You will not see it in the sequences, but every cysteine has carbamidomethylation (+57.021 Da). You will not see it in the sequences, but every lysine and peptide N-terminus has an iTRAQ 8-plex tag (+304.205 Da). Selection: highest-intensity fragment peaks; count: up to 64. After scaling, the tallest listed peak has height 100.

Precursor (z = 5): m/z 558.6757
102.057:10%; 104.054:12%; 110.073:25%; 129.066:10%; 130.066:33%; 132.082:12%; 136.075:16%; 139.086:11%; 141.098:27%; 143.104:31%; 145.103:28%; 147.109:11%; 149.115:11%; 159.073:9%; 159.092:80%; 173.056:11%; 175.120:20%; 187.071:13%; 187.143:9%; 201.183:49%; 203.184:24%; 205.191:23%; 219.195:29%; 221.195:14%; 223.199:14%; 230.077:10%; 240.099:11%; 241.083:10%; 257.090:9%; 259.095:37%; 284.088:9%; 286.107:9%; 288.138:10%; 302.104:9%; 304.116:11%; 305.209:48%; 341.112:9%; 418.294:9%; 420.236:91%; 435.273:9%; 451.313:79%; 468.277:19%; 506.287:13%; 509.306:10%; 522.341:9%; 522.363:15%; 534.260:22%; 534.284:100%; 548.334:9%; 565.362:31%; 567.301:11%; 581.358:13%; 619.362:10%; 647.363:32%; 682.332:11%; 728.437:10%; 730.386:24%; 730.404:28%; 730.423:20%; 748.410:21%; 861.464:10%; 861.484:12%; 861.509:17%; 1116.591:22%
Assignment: DNLTLWTSDMQGDGEEQNK [0.90]
Elemental formula: C103[13C]14H185N31[15N]2O43S | Monoisotopic mass: 2788.3435 Da | Precursor mass error: -0.5 ppm | Share of listed intensity explained: 42% | Bonds covered: 7 of 18 | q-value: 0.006 | Protein match: 14-3-3 domain-containing protein (YWHAE, A0ABI8AMS9) | Organism: Felis catus | Precursor neutral mass: 2788.342 Da
Peak assignments:
102.057:10% ?; 104.054:12% M immonium; 110.073:25% ?; 129.066:10% ?; 130.066:33% ?; 132.082:12% ?; 136.075:16% ?; 139.086:11% ?; 141.098:27% ?; 143.104:31% ?; 145.103:28% ?; 147.109:11% ?; 149.115:11% ?; 159.073:9% ?; 159.092:80% W immonium; 173.056:11% ?; 175.120:20% ?; 187.071:13% ?; 187.143:9% ?; 201.183:49% ?; 203.184:24% ?; 205.191:23% ?; 219.195:29% ?; 221.195:14% ?; 223.199:14% ?; 230.077:10% GDG internal; 240.099:11% ?; 241.083:10% ?; 257.090:9% ?; 259.095:37% ?; 284.088:9% ?; 286.107:9% ?; 288.138:10% ?; 302.104:9% ?; 304.116:11% ?; 305.209:48% cleaved tag; 341.112:9% ?; 418.294:9% ?; 420.236:91% b1+; 435.273:9% ?; 451.313:79% y1+; 468.277:19% ?; 506.287:13% a2+; 509.306:10% ?; 522.341:9% ?; 522.363:15% ?; 534.260:22% ?; 534.284:100% b2+; 548.334:9% y2-NH3+; 565.362:31% y2+; 567.301:11% ?; 581.358:13% ?; 619.362:10% a3+; 647.363:32% b3+; 682.332:11% ?; 728.437:10% ?; 730.386:24% ?; 730.404:28% b4-H2O+; 730.423:20% ?; 748.410:21% b4+; 861.464:10% ?; 861.484:12% ?; 861.509:17% b5+; 1116.591:22% ?

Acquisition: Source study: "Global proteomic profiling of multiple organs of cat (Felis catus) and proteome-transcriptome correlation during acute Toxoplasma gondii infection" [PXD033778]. Sampled organism(s): Felis catus. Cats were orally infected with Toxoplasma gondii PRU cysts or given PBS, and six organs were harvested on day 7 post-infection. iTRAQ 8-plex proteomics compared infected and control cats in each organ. The sample: time: 7 days post-infection. Enzyme: trypsin. The mass spectrometer was TripleTOF 5600.